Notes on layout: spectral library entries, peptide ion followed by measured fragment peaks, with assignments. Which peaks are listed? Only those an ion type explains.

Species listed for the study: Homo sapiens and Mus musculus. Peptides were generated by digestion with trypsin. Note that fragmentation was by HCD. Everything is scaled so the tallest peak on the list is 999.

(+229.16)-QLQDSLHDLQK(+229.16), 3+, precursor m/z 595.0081
110.071 789 immonium H
230.170 999 cleaved tag
253.093 333 internal HD
330.236 88 a1
358.228 246 b1
366.176 80 internal LHD
376.275 801 y1
435.255 374 y5 2+
471.313 255 b2
486.323 64 y2-H2O
487.308 147 y2-NH3
504.334 560 y2
526.290 142 b7 2+
535.312 55 y7 2+
583.803 622 b8 2+
589.003 60 precursor-H2O 3+
589.336 85 precursor-NH3 3+
599.368 157 b3
617.418 639 y3
640.343 64 b9 2+
714.399 630 b4
732.444 831 y4
773.430 84 a5
783.419 160 b5-H2O
801.430 697 b5
869.501 198 y5
886.518 216 a6
896.501 139 b6-H2O
914.512 558 b6
Confidence in the match: 99%

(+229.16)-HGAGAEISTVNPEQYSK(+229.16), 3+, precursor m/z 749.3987
110.071 103 immonium H
136.075 55 immonium Y
199.108 129 internal PE-CO
201.123 60 internal IS
212.102 64 internal NP
227.103 179 internal PE
230.170 774 cleaved tag
276.659 167 b4 2+
312.177 225 b5 2+
355.163 170 internal PEQ
367.230 215 b1
376.277 457 y1
376.700 911 b6 2+
424.252 73 b2
433.242 252 b7 2+
463.310 541 y2
467.753 257 b8-H2O 2+
476.757 102 b8 2+
490.770 64 y6 2+
495.288 151 b3
518.278 81 b9-H2O 2+
552.312 111 b4
623.348 235 b5
626.375 556 y3
724.399 80 a6
737.406 153 y4-NH3
752.394 999 b6
754.434 443 y4
837.487 57 a7
865.478 304 b7
883.481 193 y5
934.497 135 b8-H2O
952.498 85 b8
962.511 53 y6-H2O
980.536 582 y6
1035.557 201 b9-H2O
1053.560 113 b9
1094.575 135 y7
1266.675 180 b11
Confidence in the match: 99%

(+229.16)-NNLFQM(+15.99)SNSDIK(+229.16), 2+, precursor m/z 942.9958
230.169 999 cleaved tag
316.218 91 a1
344.211 314 b1
376.274 515 y1
458.254 570 b2
489.357 950 y2
543.347 373 a3
571.337 558 b3
604.387 101 y3
690.409 225 a4
718.404 445 b4
805.456 215 y5
818.467 114 a5
846.464 394 b5
892.488 228 y6
910.992 962 precursor-CH4SO 2+
929.503 116 b6-CH4SO
975.527 246 y7-CH4SO
1130.577 95 b8-CH4SO
1250.660 101 y9-CH4SO
1332.625 233 b10-CH4SO
Confidence in the match: 99%

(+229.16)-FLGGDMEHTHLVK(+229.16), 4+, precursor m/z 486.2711
110.071 337 immonium H
211.119 67 internal HT-CO
221.103 79 internal HT-H2O
223.155 41 internal HL-CO
230.077 42 internal GGD
230.170 421 cleaved tag
239.114 230 internal HT
249.098 56 internal EH-H2O
251.150 50 internal HL
267.109 107 internal EH
349.244 190 a1
350.146 49 internal EHT-H2O
352.198 43 internal THL
363.247 92 y4 2+
368.156 36 internal EHT
376.276 999 y1
377.238 766 b1
398.149 38 internal MEH
413.771 67 y5 2+
462.328 52 a2
473.296 124 y6-H2O 2+
475.344 912 y2
482.300 99 y6 2+
490.323 239 b2
537.816 83 y7-H2O 2+
546.822 60 y7 2+
547.342 265 b3
558.771 112 b8 2+
588.428 397 y3
600.289 134 b9-H2O 2+
604.364 204 b4
609.295 111 b9 2+
612.341 51 y8 2+
668.819 42 b10-H2O 2+
677.824 56 b10 2+
719.392 590 b5
725.486 219 y4
726.878 45 y11 2+
826.534 89 y5
850.432 72 b6
979.473 161 b7
Confidence in the match: 99%